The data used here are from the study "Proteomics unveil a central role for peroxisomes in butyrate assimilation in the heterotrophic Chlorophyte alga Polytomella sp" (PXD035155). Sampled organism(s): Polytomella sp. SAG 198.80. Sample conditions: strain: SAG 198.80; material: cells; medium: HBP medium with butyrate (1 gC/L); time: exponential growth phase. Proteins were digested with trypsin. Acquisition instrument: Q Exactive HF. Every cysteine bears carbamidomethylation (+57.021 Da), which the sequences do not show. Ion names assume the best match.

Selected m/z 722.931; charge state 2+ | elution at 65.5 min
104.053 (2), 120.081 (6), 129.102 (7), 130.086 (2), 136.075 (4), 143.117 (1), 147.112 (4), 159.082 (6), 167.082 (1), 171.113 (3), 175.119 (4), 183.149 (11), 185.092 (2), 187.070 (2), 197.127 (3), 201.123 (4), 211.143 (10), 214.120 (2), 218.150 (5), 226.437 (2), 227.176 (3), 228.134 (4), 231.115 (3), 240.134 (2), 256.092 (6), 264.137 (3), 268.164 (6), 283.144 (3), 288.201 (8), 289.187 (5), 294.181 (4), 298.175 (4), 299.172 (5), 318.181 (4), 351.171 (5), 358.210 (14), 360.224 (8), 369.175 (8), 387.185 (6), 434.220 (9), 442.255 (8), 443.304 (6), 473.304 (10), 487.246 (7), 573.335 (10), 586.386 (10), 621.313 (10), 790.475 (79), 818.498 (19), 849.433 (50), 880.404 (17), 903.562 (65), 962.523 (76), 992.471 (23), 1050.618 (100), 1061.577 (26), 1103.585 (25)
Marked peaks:
- y1, 147.112
- y2, 218.150
- y3, 289.187
- y4, 360.224
- y5, 473.304
- y6, 586.386
- y8, 790.475
- y9, 903.562
- y10, 1050.618
- b2, 185.092
- y1-H2O, 129.102
- y1-NH3, 130.086
- y2-NH3, 201.123
- b2-H2O, 167.082
- b3-H2O, 264.137
- int LG-CO, 143.117
- int LG, 171.113
- int PL-CO, 183.149
- int PL, 211.143
- int AAA, 214.120
- int IL, 227.176
- int SPL, 298.175
- int FLG, 318.181
- int PLF, 358.210
- imm. F, 120.081
Sequence: PSPLFLGFILAAAK
How sure: almost certain
Modifications: none
Monoisotopic mass: 1443.8490 Da
Share of listed intensity explained: 50%
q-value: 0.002
Protein match: CTP synthase (PPAR00522_LOCUS21650, A0A7S0VQB1)
Position in protein: 538-551